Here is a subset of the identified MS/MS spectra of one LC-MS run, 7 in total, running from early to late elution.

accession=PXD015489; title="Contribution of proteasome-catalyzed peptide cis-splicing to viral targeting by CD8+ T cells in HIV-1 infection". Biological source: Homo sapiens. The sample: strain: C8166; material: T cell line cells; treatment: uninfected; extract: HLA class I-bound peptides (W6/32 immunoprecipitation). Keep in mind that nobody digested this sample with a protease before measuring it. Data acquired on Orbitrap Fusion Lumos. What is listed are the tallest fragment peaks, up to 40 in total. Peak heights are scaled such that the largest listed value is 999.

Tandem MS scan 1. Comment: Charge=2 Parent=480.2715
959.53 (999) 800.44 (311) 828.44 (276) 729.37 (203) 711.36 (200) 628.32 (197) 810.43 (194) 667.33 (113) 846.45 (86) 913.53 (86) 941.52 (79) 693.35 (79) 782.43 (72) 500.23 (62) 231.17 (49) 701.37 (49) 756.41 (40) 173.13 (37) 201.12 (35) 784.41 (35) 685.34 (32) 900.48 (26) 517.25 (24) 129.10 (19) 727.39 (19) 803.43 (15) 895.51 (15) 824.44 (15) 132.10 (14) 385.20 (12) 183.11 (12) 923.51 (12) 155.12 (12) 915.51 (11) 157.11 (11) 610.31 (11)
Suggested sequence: RPMDKTVL, very strong, 99%
Modifications: none
Molecular formula: C41H74N12O12S
Monoisotopic mass: 958.5270 Da
Source protein: Outer kinetochore KNL1 complex subunit KNL1 (KNL1, Q8NG31)
Position in protein: 1175-1182
Neutral mass: 958.528 Da
Marked peaks:
ion	m/z
y1 +L	132.10
y2 +V	231.17
y7	803.43
b3 +RPM	385.20
b4 +D	500.23
b5 +K	628.32
b6 +T	729.37
b7 +V	828.44
b5-18	610.31
b6-18	711.36
b7-18	810.43
a6	701.37
a7	800.44
precursor	959.53

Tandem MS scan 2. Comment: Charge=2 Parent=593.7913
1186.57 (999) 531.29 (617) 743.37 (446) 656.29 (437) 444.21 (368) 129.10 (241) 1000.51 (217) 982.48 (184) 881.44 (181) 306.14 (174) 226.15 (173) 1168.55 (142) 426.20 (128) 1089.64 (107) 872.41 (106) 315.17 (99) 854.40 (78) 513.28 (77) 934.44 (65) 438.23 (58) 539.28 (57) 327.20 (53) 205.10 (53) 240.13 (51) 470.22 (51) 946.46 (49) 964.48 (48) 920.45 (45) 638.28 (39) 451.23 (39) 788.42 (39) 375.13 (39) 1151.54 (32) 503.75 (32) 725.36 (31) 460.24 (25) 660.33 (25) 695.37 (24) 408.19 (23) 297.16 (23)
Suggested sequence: GEKEPDPKTW, very strong, 99%
Modifications: none
Molecular formula: C53H79N13O18
Monoisotopic mass: 1185.5666 Da
Source protein: Interferon regulatory factor 1 (IRF1, P10914)
Position in protein: 68-77
Neutral mass: 1185.568 Da
Marked peaks:
ion	m/z
y1 +W	205.10
y2 +T	306.14
y4 +PK	531.29
y6 +PD	743.37
y7 +E	872.41
y8 +K	1000.51
b3 +GEK	315.17
b4 +E	444.21
b6 +PD	656.29
b8 +PK	881.44
b9 +T	982.48
y4-18	513.28
y6-18	725.36
y7-18	854.40
b3-18	297.16
b4-18	426.20
b6-18	638.28
b9-18	964.48
precursor	1186.57
PK internal	226.15
PKT internal	327.20
PDPK internal	438.23
KEPD internal	470.22
PDPKT internal	539.28

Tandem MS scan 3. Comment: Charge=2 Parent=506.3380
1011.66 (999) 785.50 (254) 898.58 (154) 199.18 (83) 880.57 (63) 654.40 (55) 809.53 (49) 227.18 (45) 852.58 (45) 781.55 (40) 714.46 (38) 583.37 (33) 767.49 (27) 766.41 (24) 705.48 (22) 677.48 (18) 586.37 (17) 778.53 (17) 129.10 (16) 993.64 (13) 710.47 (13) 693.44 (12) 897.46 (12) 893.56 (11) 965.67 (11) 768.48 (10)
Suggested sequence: LLAKRQVAL, very strong, 99%
Modifications: none
Molecular formula: C46H86N14O11
Monoisotopic mass: 1010.6600 Da
Source protein: Serine/threonine-protein kinase mTOR (MTOR, P42345)
Position in protein: 833-841
Neutral mass: 1010.661 Da
Marked peaks:
ion	m/z
y5	586.37
y6 +K	714.46
y7 +A	785.50
y8 +L	898.58
b2 +LL	227.18
b6	710.47
b7 +V	809.53
b8 +A	880.57
b6-17	693.44
a2	199.18
a8	852.58
precursor	1011.66

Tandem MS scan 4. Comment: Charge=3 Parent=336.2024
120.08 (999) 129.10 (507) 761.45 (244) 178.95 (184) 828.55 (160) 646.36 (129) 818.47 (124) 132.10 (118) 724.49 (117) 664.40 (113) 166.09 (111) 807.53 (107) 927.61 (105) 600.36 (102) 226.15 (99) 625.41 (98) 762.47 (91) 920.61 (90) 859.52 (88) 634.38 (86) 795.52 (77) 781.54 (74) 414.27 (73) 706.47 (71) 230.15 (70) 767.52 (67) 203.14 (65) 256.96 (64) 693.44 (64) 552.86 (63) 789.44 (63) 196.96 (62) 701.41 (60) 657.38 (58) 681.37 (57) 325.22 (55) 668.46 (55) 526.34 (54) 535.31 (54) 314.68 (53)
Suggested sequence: FPKVSTKSL, very strong, 99%
Modifications: none
Molecular formula: C47H79N11O13
Monoisotopic mass: 1005.5859 Da
Neutral mass: 1005.585 Da
Marked peaks:
ion	m/z
y1 +L	132.10
y5	535.31
y6 +V	634.38
y7 +K	762.47
y8 +P	859.52
PKV internal	325.22
immonium F	120.08

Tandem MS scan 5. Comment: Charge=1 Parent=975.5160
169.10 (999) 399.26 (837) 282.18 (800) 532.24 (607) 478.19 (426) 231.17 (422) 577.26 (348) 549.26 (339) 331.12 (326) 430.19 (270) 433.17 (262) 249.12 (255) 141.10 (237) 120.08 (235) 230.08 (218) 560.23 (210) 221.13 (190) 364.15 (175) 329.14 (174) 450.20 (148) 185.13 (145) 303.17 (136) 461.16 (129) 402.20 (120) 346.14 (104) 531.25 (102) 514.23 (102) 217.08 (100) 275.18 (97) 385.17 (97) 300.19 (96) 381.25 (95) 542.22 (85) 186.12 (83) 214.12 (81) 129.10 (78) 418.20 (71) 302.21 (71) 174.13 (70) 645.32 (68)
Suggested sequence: FTDNVPALV, very strong, 99%
Modifications: none
Molecular formula: C45H70N10O14
Monoisotopic mass: 974.5073 Da
Source protein: MMS19 nucleotide excision repair protein homolog (MMS19, Q96T76)
Position in protein: 869-877
Neutral mass: 974.509 Da
Marked peaks:
ion	m/z
y2 +LV	231.17
y3 +A	302.21
y4 +P	399.26
b2 +FT	249.12
b3 +D	364.15
b4 +N	478.19
b5 +V	577.26
y4-18	381.25
b4-17	461.16
b5-17	560.23
a2	221.13
a4	450.20
a5	549.26
PAL internal	282.18
DNV internal	329.14
TDN internal	331.12
TDNV internal	430.19
immonium F	120.08

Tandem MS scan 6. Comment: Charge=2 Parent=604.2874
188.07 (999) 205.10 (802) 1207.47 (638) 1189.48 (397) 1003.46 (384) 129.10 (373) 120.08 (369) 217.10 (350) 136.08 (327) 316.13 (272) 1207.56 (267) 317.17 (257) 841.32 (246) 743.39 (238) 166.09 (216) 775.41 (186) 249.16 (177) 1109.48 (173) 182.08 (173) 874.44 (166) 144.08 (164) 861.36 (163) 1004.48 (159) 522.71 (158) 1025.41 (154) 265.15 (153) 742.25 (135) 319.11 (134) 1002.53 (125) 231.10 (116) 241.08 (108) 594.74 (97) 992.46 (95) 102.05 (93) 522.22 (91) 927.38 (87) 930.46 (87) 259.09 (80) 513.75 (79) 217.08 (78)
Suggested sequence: KESLLGDMEW, strong, 90%
Modifications: none
Molecular formula: C53H82N12O18S
Monoisotopic mass: 1206.5591 Da
Source protein: E3 ubiquitin-protein ligase RNF213 (RNF213, Q63HN8)
Position in protein: 954-963
Neutral mass: 1206.560 Da
Marked peaks:
ion	m/z
y1 +W	205.10
b7	743.39
b8 +M	874.44
b9 +E	1003.46
y2-18	316.13
precursor	1207.56
immonium E	102.05

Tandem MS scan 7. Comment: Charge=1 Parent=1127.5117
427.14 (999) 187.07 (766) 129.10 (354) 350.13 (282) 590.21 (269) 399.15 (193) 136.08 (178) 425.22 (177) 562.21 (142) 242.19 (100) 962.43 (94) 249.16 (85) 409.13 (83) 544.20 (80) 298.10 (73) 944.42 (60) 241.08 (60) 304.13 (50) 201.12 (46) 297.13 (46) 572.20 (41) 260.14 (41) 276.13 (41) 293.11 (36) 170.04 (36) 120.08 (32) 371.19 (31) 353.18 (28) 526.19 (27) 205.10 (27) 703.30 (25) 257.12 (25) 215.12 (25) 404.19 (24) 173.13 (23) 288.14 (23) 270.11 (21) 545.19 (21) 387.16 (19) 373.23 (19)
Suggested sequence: [Gln->pyro-Glu]-QEGEYIKMF, very strong, 99%
Modifications: cyclisation to pyroglutamate on the N-terminus
Molecular formula: C52H74N10O16S
Monoisotopic mass: 1126.5005 Da
Source protein: Echinoderm microtubule-associated protein-like 4 (EML4, Q9HC35)
Position in protein: 222-230
Neutral mass: 1126.504 Da
Marked peaks:
ion	m/z
y2 +MF	297.13
y3 +K	425.22
b2 +[Gln->pyro-Glu]-QE	241.08
b3 +G	298.10
b4 +E	427.14
b5 +Y	590.21
b6 +I	703.30
b8 +KM	962.43
b4-18	409.13
b5-18	572.20
b8-18	944.42
a3	270.11
a4	399.15
a5	562.21
EG internal	187.07
IK internal	242.19
KM internal	260.14
EY internal	293.11
GEY internal	350.13
IKM internal	373.23
immonium F	120.08
immonium Y	136.08